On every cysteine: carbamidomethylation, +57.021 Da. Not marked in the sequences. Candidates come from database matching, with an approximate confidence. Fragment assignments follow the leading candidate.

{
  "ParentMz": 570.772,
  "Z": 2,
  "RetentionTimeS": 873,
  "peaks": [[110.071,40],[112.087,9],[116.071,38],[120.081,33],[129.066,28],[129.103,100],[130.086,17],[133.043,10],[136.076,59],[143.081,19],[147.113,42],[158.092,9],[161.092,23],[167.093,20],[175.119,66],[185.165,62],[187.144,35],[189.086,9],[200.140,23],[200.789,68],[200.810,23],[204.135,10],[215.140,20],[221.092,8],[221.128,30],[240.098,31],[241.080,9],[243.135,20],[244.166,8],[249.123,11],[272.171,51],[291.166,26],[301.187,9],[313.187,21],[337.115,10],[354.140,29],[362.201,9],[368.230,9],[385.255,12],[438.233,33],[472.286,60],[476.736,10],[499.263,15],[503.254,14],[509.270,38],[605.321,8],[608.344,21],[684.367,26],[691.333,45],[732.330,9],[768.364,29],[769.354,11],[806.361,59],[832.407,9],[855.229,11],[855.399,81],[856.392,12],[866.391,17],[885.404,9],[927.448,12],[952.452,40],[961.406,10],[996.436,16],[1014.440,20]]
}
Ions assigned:
| m/z | ion |
|---|---|
| 120.081 | F immonium |
| 129.103 | y(1)-H2O |
| 130.086 | y(1)-NH3 |
| 133.043 | C(cam) immonium |
| 147.113 | y(1) |
| 161.092 | a(2) |
| 189.086 | b(2) |
| 204.135 | y(2) |
| 291.166 | y(3) |
| 438.233 | y(4) |
| 476.736 | y(9)^2+ |
| 509.270 | y(5) |
| 608.344 | y(6) |
| 768.364 | y(7) |
| 855.399 | y(8) |
| 952.452 | y(9) |
Putative peptide: STPSCVAFSGK (confidence 0.99)
Mods: only the fixed ones
Theoretical neutral mass: 1139.5281 Da
Share of listed intensity explained: 31%
Observed mass: 1139.529 Da
Stretches of unproven order: S1-T2

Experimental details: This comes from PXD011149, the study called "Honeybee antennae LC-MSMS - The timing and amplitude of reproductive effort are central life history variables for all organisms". Sampled organism(s): Apis mellifera. Proteolysis was carried out with trypsin. MS used: Q Exactive.